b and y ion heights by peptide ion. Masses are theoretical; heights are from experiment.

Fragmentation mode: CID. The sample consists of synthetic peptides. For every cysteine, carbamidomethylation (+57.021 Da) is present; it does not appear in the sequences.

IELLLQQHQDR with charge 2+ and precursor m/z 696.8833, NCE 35
243.134 31 b2
290.146 8 y2
342.165 1 y5^2+
356.218 42 b3
406.194 4 y6^2+
418.204 23 y3
462.736 16 y7^2+
469.302 27 b4
488.285 1 b8^2+
552.314 2 b9^2+
555.263 61 y4
575.820 93 y9^2+
582.386 10 b5
640.341 12 y10^2+
683.322 50 y5
710.445 6 b6
811.381 100 y6
838.503 7 b7
924.465 89 y7
975.562 15 b8
1037.549 26 y8
1103.621 9 b9
1150.633 13 y9
1218.648 13 b10
1279.675 1 y10

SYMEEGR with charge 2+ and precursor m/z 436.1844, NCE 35
175.119 1 y1
232.140 3 y2
251.103 33 b2
311.137 9 y5^2+
361.183 7 y3
382.143 8 b3
392.668 3 y6^2+
490.226 27 y4
511.186 4 b4
621.266 100 y5
640.228 2 b5
697.250 1 b6
784.329 1 y6

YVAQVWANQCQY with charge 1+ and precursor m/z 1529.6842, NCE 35
462.235 1 b4
470.170 4 y3
561.303 4 b5
598.229 7 y4
712.272 19 y5
747.382 15 b6
783.309 31 y6
818.420 31 b7
932.462 20 b8
969.388 100 y7
1060.521 49 b9
1068.457 21 y8
1196.515 18 y9
1220.552 34 b10
1267.552 27 y10
1348.610 58 b11
1366.621 2 y11

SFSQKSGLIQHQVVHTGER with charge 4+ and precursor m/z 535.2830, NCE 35
175.119 4 y1
181.095 1 y3^2+
233.458 1 y6^3+
235.108 6 b2
300.148 3 y5^2+
304.162 4 y2
309.167 1 y8^3+
322.140 4 b3
333.166 3 b6^2+
354.853 3 y9^3+
361.183 6 y3
397.539 1 y10^3+
399.217 2 y7^2+
405.216 4 b11^3+
418.219 2 b8^2+
435.234 9 y11^3+
450.198 4 b4
462.231 14 y4
463.246 13 y8^2+
472.928 9 y12^3+
513.947 35 b14^3+
520.946 52 y14^3+
559.634 3 b15^3+
563.645 10 y15^3+
578.293 11 b5
593.316 9 b16^3+
595.805 9 y10^2+
599.290 11 y5
606.331 15 y16^3+
607.320 8 b11^2+
612.323 5 b17^3+
635.341 100 y17^3+
652.347 26 y11^2+
655.338 16 b18^3+
665.325 9 b6
671.349 13 b12^2+
684.364 7 y18^3+
698.358 10 y6
708.889 6 y12^2+
720.883 7 b13^2+
722.347 3 b7
737.400 8 y13^2+
780.916 6 y14^2+
797.426 8 y7
835.431 11 b8
844.963 4 y15^2+
889.471 1 b16^2+
917.982 1 b17^2+
925.485 3 y8
948.515 2 b9
952.508 1 y17^2+
982.503 1 b18^2+
1062.544 1 y9
1076.573 1 b10
1190.603 1 y10

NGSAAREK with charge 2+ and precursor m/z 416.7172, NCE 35
147.113 10 y1
172.072 28 b2
252.150 1 y4^2+
259.104 13 b3
276.155 3 y2
279.143 1 b6^2+
287.669 4 y5^2+
330.141 4 b4
331.185 45 y6^2+
343.664 4 b7^2+
359.696 100 y7^2+
401.178 6 b5
432.257 11 y3
503.294 44 y4
557.279 11 b6
574.331 79 y5
661.363 41 y6
686.322 23 b7
718.384 16 y7

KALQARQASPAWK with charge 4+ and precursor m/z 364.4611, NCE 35
147.113 1 y1
157.115 1 b3^2+
167.100 1 y2^2+
200.139 1 b2
202.618 1 y3^2+
221.145 1 b4^2+
251.145 50 y4^2+
256.663 1 b5^2+
266.164 1 b7^3+
289.843 6 b8^3+
294.661 1 y5^2+
313.223 10 b3
315.175 1 y8^3+
318.854 100 b9^3+
330.179 5 y6^2+
333.192 3 y2
334.714 1 b6^2+
351.205 2 b10^3+
374.884 1 b11^3+
394.208 1 y7^2+
398.743 8 b7^2+
404.229 6 y3
419.235 1 y11^3+
434.262 99 b8^2+
436.911 2 b12^3+
441.282 1 b4
472.259 1 y8^2+
477.778 41 b9^2+
501.282 97 y4
507.778 1 y9^2+
512.319 1 b5
526.304 1 b10^2+
561.823 1 b11^2+
588.314 1 y5
654.862 1 b12^2+
668.420 1 b6
787.410 1 y7
796.479 1 b7

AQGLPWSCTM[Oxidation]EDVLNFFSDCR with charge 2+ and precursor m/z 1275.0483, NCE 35
370.208 1 b4
450.177 8 y3
467.261 1 b5
537.209 23 y4
653.341 9 b6
684.277 41 y5
701.309 2 y11^2+
740.373 4 b7
774.827 1 y12^2+
825.350 1 y13^2+
831.345 46 y6
900.403 5 b8
905.366 2 y14^2+
945.388 81 y7
1001.451 6 b9
1041.921 9 y16^2+
1058.472 100 y8
1146.990 9 y18^2+
1148.486 6 b10
1157.541 40 y9
1175.500 42 y19^2+
1239.530 10 y20^2+
1277.529 1 b11
1392.556 16 b12
1401.610 11 y11
1491.624 14 b13
1548.646 12 y12
1604.708 21 b14
1649.693 14 y13
1718.751 10 b15
1809.724 16 y14
1865.820 14 b16
1896.756 28 y15

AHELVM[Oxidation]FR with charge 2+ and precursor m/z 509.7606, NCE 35
175.119 1 y1
209.103 45 b2
284.649 1 y4^2+
322.187 4 y2
338.146 27 b3
341.191 1 y5^2+
405.713 1 y6^2+
422.705 1 b7^2+
451.230 12 b4
469.223 14 y3
474.242 21 y7^2+
550.298 8 b5
568.291 23 y4
681.375 39 y5
697.334 3 b6
810.418 100 y6
844.402 2 b7
947.477 1 y7

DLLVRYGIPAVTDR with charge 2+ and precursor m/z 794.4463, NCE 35
229.118 1 b2
290.146 1 y2
342.202 2 b3
386.222 1 y7^2+
391.194 1 y3
409.232 1 b7^2+
414.732 1 y8^2+
441.271 1 b4
490.262 1 y4
496.264 1 y9^2+
514.300 1 b9^2+
549.819 1 b10^2+
561.299 1 y5
574.315 2 y10^2+
597.372 4 b5
599.353 1 b11^2+
623.849 2 y11^2+
649.877 1 b12^2+
658.352 13 y6
680.391 4 y12^2+
707.390 1 b13^2+
736.933 100 y13^2+
760.435 1 b6
771.436 2 y7
817.457 2 b7
828.457 8 y8
930.541 12 b8
991.521 14 y9
1027.594 1 b9
1098.631 3 b10
1147.622 1 y10
1197.699 4 b11
1246.690 1 y11
1298.747 6 b12
1413.774 20 b13

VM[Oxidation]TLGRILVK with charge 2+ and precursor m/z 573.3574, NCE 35
246.181 19 y2
247.111 13 b2
337.686 4 b6^2+
343.240 1 y6^2+
348.159 11 b3
359.265 12 y3
394.228 14 b7^2+
399.782 6 y7^2+
450.770 43 b8^2+
461.243 4 b4
472.349 9 y4
500.305 13 b9^2+
518.264 3 b5
523.823 39 y9^2+
628.450 4 y5
674.365 9 b6
685.472 36 y6
787.449 19 b7
798.556 16 y7
899.604 78 y8
900.534 98 b8
999.602 100 b9
1046.639 2 y9